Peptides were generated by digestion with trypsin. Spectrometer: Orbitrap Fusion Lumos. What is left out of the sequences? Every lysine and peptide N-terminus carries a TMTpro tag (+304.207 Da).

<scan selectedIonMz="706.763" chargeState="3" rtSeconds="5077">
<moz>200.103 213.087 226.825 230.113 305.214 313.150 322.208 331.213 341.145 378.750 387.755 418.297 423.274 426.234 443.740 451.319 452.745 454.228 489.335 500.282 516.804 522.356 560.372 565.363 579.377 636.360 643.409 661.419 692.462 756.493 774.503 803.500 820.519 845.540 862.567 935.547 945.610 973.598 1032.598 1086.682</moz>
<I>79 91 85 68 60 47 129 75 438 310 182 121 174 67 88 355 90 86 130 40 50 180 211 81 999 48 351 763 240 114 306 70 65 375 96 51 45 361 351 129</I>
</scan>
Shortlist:
1. LAATIAQLPDQIGAK - 0.99
Modified residues: only the fixed ones
Matched intensity: 79%
Bonds covered: 14 of 14
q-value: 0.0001
Precursor neutral mass: 2117.267 Da
Residues whose order the peaks leave open: none
Ions assigned: int AQ 200.103, int PD 213.087, whole tag 305.214, int PDQ 341.145, b1 418.297, y1 451.319, int QLPD 454.228, b2 489.335, y7^2 516.804, y2 522.356, b3 560.372, y3 579.377, b4-H2O 643.409, b4 661.419, y4 692.462, b5-H2O 756.493, b5 774.503, y5-NH3 803.500, y5 820.519, b6 845.540, y6 935.547, a7 945.610, b7 973.598, y7 1032.598, b8 1086.682